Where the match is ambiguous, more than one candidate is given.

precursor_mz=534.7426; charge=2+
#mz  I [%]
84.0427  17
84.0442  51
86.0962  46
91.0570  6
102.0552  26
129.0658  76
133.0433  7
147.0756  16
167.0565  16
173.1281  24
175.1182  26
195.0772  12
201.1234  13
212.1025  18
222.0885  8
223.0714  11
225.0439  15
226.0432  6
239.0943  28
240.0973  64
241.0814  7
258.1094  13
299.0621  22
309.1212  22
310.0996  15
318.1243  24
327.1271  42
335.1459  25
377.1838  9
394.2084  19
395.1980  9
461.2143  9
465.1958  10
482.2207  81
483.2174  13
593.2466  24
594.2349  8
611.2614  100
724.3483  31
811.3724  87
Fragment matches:
84.04 Imm-E-H2O
86.10 Imm-L/I
102.06 a1
133.04 Imm-C(cam)
173.13 int SL-CO
175.12 y1
201.12 int SL
240.10 b2-H2O
241.08 b2-NH3
258.11 b2
318.12 y2-NH3
327.13 b3-H2O
335.15 y2
461.21 y7-H2O^2
465.20 y3-NH3
482.22 y3
593.25 y4-H2O
594.23 y4-NH3
611.26 y4
724.35 y5
811.37 y6
Peptide: EQSLEFC(cam)R
P(correct): 99%
Modifications: carbamidomethylation on C7 | Monoisotopic mass: 1067.4706 Da | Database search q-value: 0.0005 | Protein: CD5 antigen-like (Cd5l, Q9QWK4) | Protein positions: 321-328 | Observed mass: 1067.471 Da | Order taken from the database: E1-Q2

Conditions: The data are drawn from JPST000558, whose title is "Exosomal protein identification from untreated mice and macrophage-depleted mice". organism=Mus musculus. Conditions of this sample: material: plasma-derived exosomes; treatment: untreated. For digestion, trypsin was used. MS used: Q Exactive.